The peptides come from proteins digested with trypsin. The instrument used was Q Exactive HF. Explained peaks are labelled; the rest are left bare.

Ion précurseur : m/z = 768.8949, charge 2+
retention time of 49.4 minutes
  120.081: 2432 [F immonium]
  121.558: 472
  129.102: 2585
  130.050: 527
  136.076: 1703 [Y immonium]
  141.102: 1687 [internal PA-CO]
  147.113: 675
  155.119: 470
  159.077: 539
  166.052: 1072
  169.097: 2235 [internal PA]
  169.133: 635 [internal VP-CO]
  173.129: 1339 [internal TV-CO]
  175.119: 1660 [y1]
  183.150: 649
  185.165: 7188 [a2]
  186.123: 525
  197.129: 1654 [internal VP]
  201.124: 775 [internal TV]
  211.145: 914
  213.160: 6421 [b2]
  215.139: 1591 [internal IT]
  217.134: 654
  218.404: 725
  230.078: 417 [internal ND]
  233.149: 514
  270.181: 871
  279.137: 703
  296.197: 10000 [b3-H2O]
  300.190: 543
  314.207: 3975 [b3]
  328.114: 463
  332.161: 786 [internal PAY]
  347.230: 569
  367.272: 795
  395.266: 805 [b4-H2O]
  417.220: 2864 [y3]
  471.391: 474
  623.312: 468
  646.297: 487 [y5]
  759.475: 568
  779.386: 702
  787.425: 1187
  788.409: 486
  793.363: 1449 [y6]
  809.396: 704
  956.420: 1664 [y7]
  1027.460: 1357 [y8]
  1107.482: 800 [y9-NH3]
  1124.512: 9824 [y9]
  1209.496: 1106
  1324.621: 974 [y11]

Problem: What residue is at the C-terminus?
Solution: Arginine, R.

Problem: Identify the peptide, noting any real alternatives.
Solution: VITVPAYFNDNQR, 99%